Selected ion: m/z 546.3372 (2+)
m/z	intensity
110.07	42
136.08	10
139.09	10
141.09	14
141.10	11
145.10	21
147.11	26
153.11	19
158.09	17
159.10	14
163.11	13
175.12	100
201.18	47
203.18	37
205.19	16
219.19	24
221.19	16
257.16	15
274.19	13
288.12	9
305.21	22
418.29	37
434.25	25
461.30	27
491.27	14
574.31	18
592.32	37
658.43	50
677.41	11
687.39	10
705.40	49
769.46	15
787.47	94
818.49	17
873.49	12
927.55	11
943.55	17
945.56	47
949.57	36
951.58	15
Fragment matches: 175.12 y1 +R | 274.19 y2 +V | 658.43 y6 | 434.25 b1 +(+304.21)-E | 491.27 b2 +G | 592.32 b3 +T | 705.40 b4 +L | 818.49 b5 +I | 158.09 y1-NH3 | 257.16 y2-NH3 | 574.31 b3-H2O | 687.39 b4-H2O | 677.41 a4 | 305.21 cleaved tag
Call: (+304.21)-EGTLIVR (very strong)
Modifications: an iTRAQ 8-plex tag on the N-terminus
Chemical formula: C41[13C]7H86N13[15N]O14
Monoisotopic mass: 1090.6653 Da
Precursor error: -5.0 ppm
Matched intensity: 38%
Backbone bonds with an ion: 6 of 6
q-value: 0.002
Residues the ladder does not order: none

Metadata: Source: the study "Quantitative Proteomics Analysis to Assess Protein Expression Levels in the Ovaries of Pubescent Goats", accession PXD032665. The sample comes from Capra hircus. The digesting enzyme was trypsin. Measurements were performed with Q Exactive HF as the instrument.